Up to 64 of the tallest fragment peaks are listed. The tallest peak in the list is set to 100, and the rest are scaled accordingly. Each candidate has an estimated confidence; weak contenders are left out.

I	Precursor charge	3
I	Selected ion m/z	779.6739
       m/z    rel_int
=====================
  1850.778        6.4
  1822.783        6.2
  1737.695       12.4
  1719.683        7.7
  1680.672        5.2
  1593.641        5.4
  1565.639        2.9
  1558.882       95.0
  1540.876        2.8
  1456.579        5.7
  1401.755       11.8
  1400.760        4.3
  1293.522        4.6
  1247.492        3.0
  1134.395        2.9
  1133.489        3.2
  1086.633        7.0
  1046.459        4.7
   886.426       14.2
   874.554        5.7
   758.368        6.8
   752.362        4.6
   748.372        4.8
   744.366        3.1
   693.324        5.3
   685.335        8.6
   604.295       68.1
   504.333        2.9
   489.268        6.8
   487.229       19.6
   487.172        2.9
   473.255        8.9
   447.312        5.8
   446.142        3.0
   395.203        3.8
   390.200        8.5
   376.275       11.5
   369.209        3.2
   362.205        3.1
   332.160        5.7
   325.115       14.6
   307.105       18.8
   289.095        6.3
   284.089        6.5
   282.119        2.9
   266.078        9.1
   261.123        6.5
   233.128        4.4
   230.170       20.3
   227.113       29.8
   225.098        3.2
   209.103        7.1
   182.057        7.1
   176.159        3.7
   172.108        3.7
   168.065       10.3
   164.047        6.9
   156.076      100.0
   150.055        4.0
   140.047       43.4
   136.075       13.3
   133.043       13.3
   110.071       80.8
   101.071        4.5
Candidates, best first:
  [TMT6plex]-C[Carbamidomethyl]VDPGQC[Carbamidomethyl]SC[Carbamidomethyl]YHSGIPYAH - 0.99
Mods: a TMT 6/10/11-plex tag on the N-terminus, carbamidomethylation on C1, carbamidomethylation on C7 and carbamidomethylation on C9; Error: +1.0 ppm; Cleavages seen: 15 of 17; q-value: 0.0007; Peptide ends: one end was not made by the enzyme
Ions assigned: 156.076 (y1) | 110.071 (imm. H) | 604.295 (b3) | 227.113 (y2) | 230.170 (intact tag) | 487.229 (y4) | 886.426 (b6) | 133.043 (imm. C(cam)) | 136.075 (imm. Y) | 1737.695 (b13) | 390.200 (b1) | 1719.683 (b13-H2O) | 209.103 (y2-H2O) | 758.368 (b5) | 489.268 (b2) | 261.123 (internal PY) | 1850.778 (b14) | 289.095 (internal QC[Carbamidomethyl]) | 1822.783 (a14) | 332.160 (internal PYA) | 1456.579 (b10) | 1593.641 (b11) | 1680.672 (b12) | 1046.459 (b7) | 1293.522 (b9) | 101.071 (imm. Q) | 233.128 (internal PY-CO) | 395.203 (internal HSGI) | 225.098 (internal HS) | 1133.489 (b8) | 744.366 (y7) | 362.205 (a1) | 282.119 (internal HSG) | 1565.639 (a11)

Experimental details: Sample organism: Nematostella vectensis. Sample details: material: decellularized mesoglea (extracellular matrix). The protein sample was treated with trypsin for digestion. Tandem mass spectra were obtained on Q Exactive.